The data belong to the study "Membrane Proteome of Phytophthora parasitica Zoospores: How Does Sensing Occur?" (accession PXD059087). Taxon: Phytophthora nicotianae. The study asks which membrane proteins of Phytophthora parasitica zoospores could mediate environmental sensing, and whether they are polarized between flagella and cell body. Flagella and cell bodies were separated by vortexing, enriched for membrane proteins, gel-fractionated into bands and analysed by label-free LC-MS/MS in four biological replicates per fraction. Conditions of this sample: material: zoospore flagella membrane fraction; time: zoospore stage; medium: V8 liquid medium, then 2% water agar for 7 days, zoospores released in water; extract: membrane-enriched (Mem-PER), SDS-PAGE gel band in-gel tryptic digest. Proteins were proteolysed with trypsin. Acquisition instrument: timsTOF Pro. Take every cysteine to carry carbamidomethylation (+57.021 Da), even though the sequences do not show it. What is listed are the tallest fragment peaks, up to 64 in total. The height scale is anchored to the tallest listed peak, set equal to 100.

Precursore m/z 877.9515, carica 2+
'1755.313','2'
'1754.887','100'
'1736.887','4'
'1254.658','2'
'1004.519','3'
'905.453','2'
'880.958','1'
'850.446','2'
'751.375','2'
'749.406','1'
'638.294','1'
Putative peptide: GAEVGSHIVSGNVFEPR, probability 0.90
PTMs: none | Elemental formula: C76H119N23O25 | Error: +7.8 ppm | Intensity explained: 95% | Cleavages seen: 5 of 16 | Order not shown by the fragments: G1-E3, V4-S6, S10-R17
Fragment matches: y8+ at 905.453; y9+ +V at 1004.519; y11+ +HI at 1254.658; y14++ +VGS at 749.406; b7+ at 638.294; b8+ +I at 751.375; b9+ +V at 850.446; p+ at 1754.887